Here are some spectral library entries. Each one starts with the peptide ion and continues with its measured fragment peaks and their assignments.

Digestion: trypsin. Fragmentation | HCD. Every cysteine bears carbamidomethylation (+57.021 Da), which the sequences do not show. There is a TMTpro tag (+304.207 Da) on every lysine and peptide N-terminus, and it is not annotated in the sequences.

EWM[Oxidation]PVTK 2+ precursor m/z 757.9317
1359.7419 <6>
1357.7355 <6>
1354.7224 <6>
1295.7418 <27>
1293.7343 <25>
1290.7229 <26>
1289.7238 <12>
1221.6971 <6>
1146.6520 <5>
1017.6057 <13> [y(6)-CH4SO]
1000.5474 <8> [b(6)-CH4SO]
963.4933 <4> [b(5)]
917.5266 <4>
899.4955 <13> [b(5)-CH4SO]
871.4998 <5>
831.5267 <20> [y(5)-CH4SO]
804.4414 <5>
767.3721 <20> [b(3)]
750.4210 <4>
748.4894 <80> [y(4)]
746.4736 <8>
725.9332 <100> [precursor-CH4SO(2+)]
703.3740 <36> [b(3)-CH4SO]
676.3849 <4>
651.4366 <6> [y(3)]
620.3369 <39> [b(2)]
592.3404 <23> [a(2)]
588.3536 <4>
552.3682 <35> [y(2)]
534.3594 <5> [y(2)-H2O]
451.3201 <30> [y(1)]
434.2574 <57> [b(1)]
418.2988 <6>
406.2625 <10> [a(1)]
388.2885 <4>
348.2569 <5>
305.2146 <18> [tag ion]
233.1805 <8>
232.1771 <6>
230.1704 <22>
Match probability: 99%